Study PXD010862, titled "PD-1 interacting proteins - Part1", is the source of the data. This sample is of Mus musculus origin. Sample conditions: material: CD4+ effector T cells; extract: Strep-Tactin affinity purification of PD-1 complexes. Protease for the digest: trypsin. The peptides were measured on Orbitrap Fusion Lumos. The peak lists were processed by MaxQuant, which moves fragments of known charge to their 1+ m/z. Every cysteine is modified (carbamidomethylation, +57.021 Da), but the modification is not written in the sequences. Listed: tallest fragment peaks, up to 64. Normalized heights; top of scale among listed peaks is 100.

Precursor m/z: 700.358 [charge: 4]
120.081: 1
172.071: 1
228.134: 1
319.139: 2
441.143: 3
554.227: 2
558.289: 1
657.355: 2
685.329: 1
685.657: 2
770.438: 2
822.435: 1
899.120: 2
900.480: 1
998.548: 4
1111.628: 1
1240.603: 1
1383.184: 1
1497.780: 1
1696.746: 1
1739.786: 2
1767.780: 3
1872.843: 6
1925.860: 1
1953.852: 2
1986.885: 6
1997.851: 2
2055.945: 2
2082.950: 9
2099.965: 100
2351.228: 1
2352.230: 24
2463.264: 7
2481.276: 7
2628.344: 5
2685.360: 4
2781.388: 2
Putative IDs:
  NGFEPASLKEEVGEEAIVELVEN[Ammonia-loss]GKK (prob. 35%)
Observed mass: 2797.403 Da
Fragment ions: 558.29 y5+; 657.36 y6+ +V; 770.44 y7+ +L; 998.55 y9+ +VE; 1111.63 y10+ +I; 1497.78 y14+; 2351.23 y22+; 172.07 b2+ +NG; 319.14 b3+ +F; 2463.26 y23-NH3+; 120.08 imm F